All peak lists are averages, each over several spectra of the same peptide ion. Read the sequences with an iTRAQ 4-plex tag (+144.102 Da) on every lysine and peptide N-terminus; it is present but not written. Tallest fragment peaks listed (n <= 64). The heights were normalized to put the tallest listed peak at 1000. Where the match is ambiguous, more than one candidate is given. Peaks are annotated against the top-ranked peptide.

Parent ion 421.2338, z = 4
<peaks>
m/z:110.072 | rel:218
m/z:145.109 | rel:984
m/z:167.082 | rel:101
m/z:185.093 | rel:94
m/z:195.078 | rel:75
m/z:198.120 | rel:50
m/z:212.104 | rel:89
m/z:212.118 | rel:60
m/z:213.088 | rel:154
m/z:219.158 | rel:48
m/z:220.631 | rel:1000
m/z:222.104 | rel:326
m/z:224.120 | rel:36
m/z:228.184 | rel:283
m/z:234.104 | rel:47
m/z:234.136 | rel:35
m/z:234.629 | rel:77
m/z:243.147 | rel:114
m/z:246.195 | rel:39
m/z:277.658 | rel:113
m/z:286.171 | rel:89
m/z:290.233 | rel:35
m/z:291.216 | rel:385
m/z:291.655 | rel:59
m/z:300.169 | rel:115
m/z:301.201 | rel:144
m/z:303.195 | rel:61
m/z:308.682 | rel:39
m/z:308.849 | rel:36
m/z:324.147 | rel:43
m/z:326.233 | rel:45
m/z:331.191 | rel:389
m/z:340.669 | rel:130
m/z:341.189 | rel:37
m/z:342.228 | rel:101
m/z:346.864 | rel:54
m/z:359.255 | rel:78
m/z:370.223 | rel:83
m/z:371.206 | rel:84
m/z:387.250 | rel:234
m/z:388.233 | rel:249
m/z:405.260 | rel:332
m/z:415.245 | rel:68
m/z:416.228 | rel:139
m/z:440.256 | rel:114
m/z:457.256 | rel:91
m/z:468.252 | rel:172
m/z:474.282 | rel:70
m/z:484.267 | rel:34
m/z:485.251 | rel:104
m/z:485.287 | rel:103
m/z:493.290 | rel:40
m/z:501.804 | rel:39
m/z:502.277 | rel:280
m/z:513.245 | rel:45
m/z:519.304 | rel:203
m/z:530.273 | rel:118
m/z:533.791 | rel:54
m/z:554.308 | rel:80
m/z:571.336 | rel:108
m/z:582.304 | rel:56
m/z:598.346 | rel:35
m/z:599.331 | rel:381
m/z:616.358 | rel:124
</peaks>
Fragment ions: 291.22 -> y1 | 405.26 -> y2 | 519.30 -> y3 | 616.36 -> y4 | 308.68 -> y4²⁺ | 501.80 -> y6²⁺ | 331.19 -> b1 | 468.25 -> b2 | 234.63 -> b2²⁺ | 340.67 -> b4²⁺ | 533.79 -> b6²⁺ | 387.25 -> y2-H2O | 388.23 -> y2-NH3 | 502.28 -> y3-NH3 | 598.35 -> y4-H2O | 599.33 -> y4-NH3 | 300.17 -> y4-NH3²⁺ | 493.29 -> y6-NH3²⁺ | 303.20 -> a1 | 440.26 -> a2 | 485.29 -> int PDK | 110.07 -> imm(H) | 145.11 -> cleaved tag
First choice: WHPDKNPNNK
How sure: 0.99
PTMs: only the fixed ones | Theoretical neutral mass: 1680.9062 Da | Residues the ladder does not order: P3-D4, K5-N6

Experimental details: Source organism: Plasmodium falciparum. MS/MS fragmentation: HCD.